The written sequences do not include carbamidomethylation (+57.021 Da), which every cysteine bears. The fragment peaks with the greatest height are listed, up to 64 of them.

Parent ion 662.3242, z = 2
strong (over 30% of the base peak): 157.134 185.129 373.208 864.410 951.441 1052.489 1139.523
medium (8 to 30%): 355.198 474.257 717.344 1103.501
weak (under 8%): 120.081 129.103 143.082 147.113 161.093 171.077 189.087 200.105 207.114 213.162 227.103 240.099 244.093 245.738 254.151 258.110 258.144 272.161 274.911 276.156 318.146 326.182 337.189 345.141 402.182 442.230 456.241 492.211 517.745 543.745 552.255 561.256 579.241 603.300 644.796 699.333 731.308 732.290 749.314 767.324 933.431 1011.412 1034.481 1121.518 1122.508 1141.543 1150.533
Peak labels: y10 = 1139.523 | a2 = 157.134 | b4 = 373.208 | b9 = 951.441 | b2 = 185.129 | y9 = 1052.489 | y7 = 864.410 | y4 = 474.257 | y6 = 717.344 | b4-H2O = 355.198 | internal ST-H2O = 171.077 | b3 = 272.161 | internal ST = 189.087 | y1 = 147.113 | b3-H2O = 254.151 | y5 = 603.300 | internal PE = 227.103 | internal ST-CO = 161.093 | y10-H2O = 1121.518 | internal NET = 345.141 | y9-H2O = 1034.481 | y6-H2O = 699.333 | y2 = 276.156 | b5-H2O = 442.230 | y1-H2O = 129.103 | b9-H2O = 933.431 | y2-H2O = 258.144 | internal NE = 244.093 | y10-H2O(2+) = 561.256 | y9-H2O(2+) = 517.745 | internal FNET = 492.211 | immonium F = 120.081 | y4-H2O = 456.241
Call: ALSTSFNETPEK
How sure: confident, 99%
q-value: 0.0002
From protein: 3-oxoacyl-[acyl-carrier-protein] synthase (LOC113491726, A0A7E5V8N6)
Protein positions: 224-235

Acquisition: Organisms in this study: Spodoptera frugiperda and Trichoplusia ni. The protein sample was treated with trypsin for digestion. Charge deconvolution was applied to those fragments whose charge was readable.